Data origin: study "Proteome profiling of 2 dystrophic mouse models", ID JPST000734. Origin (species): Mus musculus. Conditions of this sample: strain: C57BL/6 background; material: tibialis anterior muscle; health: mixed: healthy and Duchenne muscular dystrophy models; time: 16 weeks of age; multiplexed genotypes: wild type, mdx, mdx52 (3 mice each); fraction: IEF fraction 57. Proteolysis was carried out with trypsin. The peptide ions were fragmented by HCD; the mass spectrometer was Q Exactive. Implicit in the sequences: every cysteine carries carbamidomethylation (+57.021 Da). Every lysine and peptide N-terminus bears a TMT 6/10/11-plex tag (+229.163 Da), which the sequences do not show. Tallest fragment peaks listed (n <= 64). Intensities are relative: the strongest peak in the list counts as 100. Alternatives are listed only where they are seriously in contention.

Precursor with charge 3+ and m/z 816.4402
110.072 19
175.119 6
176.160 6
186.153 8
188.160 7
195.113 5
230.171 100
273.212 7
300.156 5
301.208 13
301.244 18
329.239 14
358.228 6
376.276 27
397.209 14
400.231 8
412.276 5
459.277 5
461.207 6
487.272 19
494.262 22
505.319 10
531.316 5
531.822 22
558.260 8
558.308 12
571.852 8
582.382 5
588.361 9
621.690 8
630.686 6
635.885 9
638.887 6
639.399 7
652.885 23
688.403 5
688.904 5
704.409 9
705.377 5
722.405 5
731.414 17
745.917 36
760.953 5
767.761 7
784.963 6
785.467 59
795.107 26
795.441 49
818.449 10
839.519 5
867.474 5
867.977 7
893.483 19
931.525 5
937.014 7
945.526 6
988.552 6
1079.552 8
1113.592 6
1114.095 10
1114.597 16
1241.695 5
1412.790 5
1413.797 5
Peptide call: AGEAFKLEADVSGRPPPTM[+15.9949]
Confidence in the match: 60%
Lower-ranked matches: AGEAFKLEADVSGRPPP[+15.9949]TM (20%); AGEAFKLEADVSGRPP[+15.9949]PTM (20%)
Source protein: Titin (Ttn, A2ASS6)
Location: 23264-23282
Taxon: Mus musculus
Identified fragments under the best match: 461.207: y4 | 558.260: y5 | 301.208: b1 | 358.228: b2 | 487.272: b3 | 558.308: b4 | 705.377: b5 | 531.822: b6 2+ | 588.361: b7 2+ | 652.885: b8 2+ | 688.403: b9 2+ | 745.917: b10 2+ | 867.474: b13 2+ | 945.526: b14 2+ | 300.156: y3-CH4SO | 397.209: y4-CH4SO | 494.262: y5-CH4SO | 893.483: y9-CH4SO | 1079.552: y11-CH4SO | 937.014: b14-NH3 2+ | 273.212: a1 | 459.277: a3 | 795.107: parent-CH4SO 3+ | 400.231: int VSGR | 230.171: cleaved tag | 688.904: b9 2+ iso1 | 795.441: parent-CH4SO 3+ iso1 | 867.977: b13 2+ iso1